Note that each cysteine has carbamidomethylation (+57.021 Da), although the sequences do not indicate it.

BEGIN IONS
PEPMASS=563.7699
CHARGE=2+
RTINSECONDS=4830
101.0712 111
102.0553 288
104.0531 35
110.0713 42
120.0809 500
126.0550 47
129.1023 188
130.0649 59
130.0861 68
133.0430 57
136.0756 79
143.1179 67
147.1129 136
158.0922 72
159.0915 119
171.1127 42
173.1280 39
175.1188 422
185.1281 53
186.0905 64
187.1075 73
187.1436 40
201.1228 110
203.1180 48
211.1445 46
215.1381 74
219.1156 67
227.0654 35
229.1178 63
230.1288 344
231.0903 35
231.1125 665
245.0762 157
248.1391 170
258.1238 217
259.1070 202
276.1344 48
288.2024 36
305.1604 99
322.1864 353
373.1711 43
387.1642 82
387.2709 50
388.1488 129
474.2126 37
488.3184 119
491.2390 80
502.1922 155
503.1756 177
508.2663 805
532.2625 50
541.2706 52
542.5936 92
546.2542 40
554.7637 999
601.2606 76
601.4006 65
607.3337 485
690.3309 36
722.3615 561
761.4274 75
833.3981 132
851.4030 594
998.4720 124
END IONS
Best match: QFEDVWFR
Match probability: 0.99
Could also be: -
Mods: none
Molecular formula: C54H71N13O14
Calculated monoisotopic mass: 1125.5243 Da
Precursor mass error: +0.8 ppm
Bond coverage: 7 of 7
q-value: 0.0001
Source protein: valine--tRNA ligase (AXG93_1390s1080, A0A176W9S8)
Position in protein: 501-508
Observed mass: 1125.525 Da
Order not shown by the fragments: none
Ion assignments:
- 175.1188: y1
- 322.1864: y2
- 508.2663: y3
- 607.3337: y4
- 722.3615: y5
- 851.4030: y6
- 998.4720: y7
- 276.1344: b2
- 158.0922: y1-NH3
- 305.1604: y2-NH3
- 491.2390: y3-NH3
- 833.3981: y6-H2O
- 258.1238: b2-H2O
- 259.1070: b2-NH3
- 387.1642: b3-H2O
- 388.1488: b3-NH3
- 502.1922: b4-H2O
- 503.1756: b4-NH3
- 601.2606: b5-H2O
- 101.0712: a1
- 248.1391: a2
- 554.7637: prec-H2O 2+
- 227.0654: internal ED-H2O
- 245.0762: internal ED
- 102.0553: imm E
- 120.0809: imm F
- 159.0915: imm W

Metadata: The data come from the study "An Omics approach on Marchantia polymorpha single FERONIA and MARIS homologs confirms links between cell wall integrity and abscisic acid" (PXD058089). The sample was taken from Marchantia polymorpha. Experimental condition: run type: fraction series; material: thallus with rhizoids; pooled conditions: Tak-1, Tak-2, Mpfer-1, Mpmri-1; extract: strong cation exchange fractionation; fraction: SCX fraction 7. Peptides were produced with trypsin as the protease. Instrument: Q Exactive Plus, HCD.